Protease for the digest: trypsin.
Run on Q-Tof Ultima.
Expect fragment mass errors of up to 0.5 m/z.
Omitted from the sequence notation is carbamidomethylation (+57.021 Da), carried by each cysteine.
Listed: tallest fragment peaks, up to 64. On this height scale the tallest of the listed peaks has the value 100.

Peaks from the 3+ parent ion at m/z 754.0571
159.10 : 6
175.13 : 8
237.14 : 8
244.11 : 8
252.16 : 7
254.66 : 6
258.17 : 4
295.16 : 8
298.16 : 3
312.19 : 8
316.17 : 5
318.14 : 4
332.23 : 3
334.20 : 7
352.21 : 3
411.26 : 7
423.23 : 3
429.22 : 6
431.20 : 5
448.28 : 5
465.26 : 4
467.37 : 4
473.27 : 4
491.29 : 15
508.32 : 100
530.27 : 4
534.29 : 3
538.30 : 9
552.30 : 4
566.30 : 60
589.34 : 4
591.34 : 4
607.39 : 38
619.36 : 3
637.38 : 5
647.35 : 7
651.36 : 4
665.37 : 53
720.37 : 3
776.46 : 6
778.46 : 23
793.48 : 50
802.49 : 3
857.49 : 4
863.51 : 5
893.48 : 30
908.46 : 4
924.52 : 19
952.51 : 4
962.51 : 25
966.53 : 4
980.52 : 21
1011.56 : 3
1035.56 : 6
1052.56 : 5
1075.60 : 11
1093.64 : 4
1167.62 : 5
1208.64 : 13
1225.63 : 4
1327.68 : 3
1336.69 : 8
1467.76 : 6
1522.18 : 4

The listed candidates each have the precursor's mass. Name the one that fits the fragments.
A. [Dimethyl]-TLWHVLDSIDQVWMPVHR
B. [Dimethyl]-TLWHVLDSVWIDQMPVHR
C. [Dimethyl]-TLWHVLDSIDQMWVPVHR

Option C: [Dimethyl]-TLWHVLDSIDQMWVPVHR.

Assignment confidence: 90%
Explained peaks: 508.32 [y4]; 566.30 [b4]; 665.37 [b5]; 793.48 [y6]; 607.39 [y5]; 893.48 [b7]; 962.51 [b8-H2O]; 778.46 [b6]; 980.52 [b8]; 924.52 [y7]; 1208.64 [b10]; 1075.60 [b9-H2O]; 538.30 [a4 or b9-H2O(2+)]; 295.16 [y2-NH3]; 175.13 [y1]; 312.19 [y2]; 1336.69 [b11]; 647.35 [b5-H2O]; 159.10 [Imm-W]; 1035.56 [y8-NH3]; 1467.76 [b12]; 429.22 [b3]; 776.46 [y6-NH3]; 254.66 [y4(2+)]; 1052.56 [y8]; 1167.62 [y9]; 637.38 [a5]; 589.34 [y5-H2O]; 1093.64 [b9]; 952.51 [a8]